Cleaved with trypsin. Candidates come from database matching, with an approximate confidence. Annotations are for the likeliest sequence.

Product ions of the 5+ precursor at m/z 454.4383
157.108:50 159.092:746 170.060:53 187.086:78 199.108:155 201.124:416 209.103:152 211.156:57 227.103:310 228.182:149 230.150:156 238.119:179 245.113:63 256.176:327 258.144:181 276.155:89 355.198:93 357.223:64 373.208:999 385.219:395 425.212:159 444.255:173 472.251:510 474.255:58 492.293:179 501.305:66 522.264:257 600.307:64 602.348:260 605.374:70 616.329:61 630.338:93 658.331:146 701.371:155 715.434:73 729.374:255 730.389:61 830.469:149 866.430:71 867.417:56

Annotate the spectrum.
- 159.09: immonium W
- 199.11: int(PE-CO)
- 209.10: int(AH)
- 227.10: int(PE)
- 228.18: a2
- 230.15: int(TK)
- 256.18: b2
- 258.14: y2-H2O
- 276.16: y2
- 355.20: y3-H2O
- 357.22: a3
- 373.21: y3
- 385.22: b3
- 444.26: a4
- 472.25: b4
- 501.31: y4
- 602.35: y5
- 630.34: a5
- 658.33: b5
- 701.37: a6
- 715.43: y6
- 729.37: b6
- 830.47: y7
- 866.43: b7

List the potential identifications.
RVESWAHSKEEVDITKPEK [confident, 99%]

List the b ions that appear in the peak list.
b2, b3, b4, b5, b6 and b7.